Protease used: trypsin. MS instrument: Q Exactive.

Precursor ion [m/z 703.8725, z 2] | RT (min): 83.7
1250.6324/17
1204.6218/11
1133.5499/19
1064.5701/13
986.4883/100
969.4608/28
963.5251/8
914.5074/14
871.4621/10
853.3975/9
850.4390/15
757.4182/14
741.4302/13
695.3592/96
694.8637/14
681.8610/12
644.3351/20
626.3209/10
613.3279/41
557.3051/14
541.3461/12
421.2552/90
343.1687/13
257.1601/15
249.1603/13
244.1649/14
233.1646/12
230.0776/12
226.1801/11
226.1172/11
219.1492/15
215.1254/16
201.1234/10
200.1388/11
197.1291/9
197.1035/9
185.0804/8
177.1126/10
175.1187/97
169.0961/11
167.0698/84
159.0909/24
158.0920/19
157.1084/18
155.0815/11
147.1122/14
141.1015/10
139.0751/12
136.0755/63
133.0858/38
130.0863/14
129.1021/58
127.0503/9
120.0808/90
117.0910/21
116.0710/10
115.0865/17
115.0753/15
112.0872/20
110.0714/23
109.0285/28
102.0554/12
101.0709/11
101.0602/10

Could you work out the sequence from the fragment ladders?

The uncharged mass of the precursor at m/z 703.8725 (2+) is 1405.730 Da.

From the C-terminus, the y series, with water plus one proton (19.018) as its origin:
y1 175.1187: +156.1009 = R
y3 421.2552: +246.1365 = tentatively F + V, order unknown
y? 850.4390: +429.1838 = an unread stretch
y? 963.5251: +113.0861 = L/I
y? 1064.5701: +101.0450 = T
y? 1250.6324: +186.0623 = tentatively W, or A + D, or E + G, order unknown
Taking the last y ion from MH+ leaves 156.11 = R

b series, N-terminal end first, starting from the mass of a proton (1.007):
b? 343.1687: +342.1614 = tentatively R + W, order unknown
b? 557.3051: +214.1364 = tentatively L/I + T, order unknown
b? 644.3351: +87.0300 = S
b? 757.4182: +113.0831 = L/I
b? 871.4621: +114.0439 = N
b? 986.4883: +115.0262 = D
b? 1133.5499: +147.0616 = F
Interval from the last b ion to the full peptide (MH+ less H2O): 255.18 = tentatively R + V, order unknown

The complement of y 175.1187 lies 99.08 from b 1133.5499: V

So far the sequence reads R<gap 186.0623>TLSLNDFVR, with masses in place of the unread parts. L = Leu or Ile.

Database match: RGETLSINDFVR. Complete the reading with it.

186.0623 = GE (calculated 186.064)
The peptide's calculated mass is 1405.731 Da.

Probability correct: 0.99
Peaks accounted for: 102.0554 imm E, 112.0872 imm R-NH3, 120.0808 imm F, 157.1084 y1-H2O, 158.0920 y1-NH3, 175.1187 y1, 197.1035 b2-NH3, 201.1234 internal-LS, 230.0776 internal-ND, 257.1601 y2-NH3, 343.1687 b3, 421.2552 y3, 557.3051 b5, 626.3209 b6-H2O, 644.3351 b6, 694.8637 prec-H2O^2, 695.3592 prec-NH3^2, 757.4182 b7, 850.4390 y7, 871.4621 b8, 963.5251 y8, 969.4608 b9-NH3, 986.4883 b9, 1064.5701 y9, 1133.5499 b10, 1250.6324 y11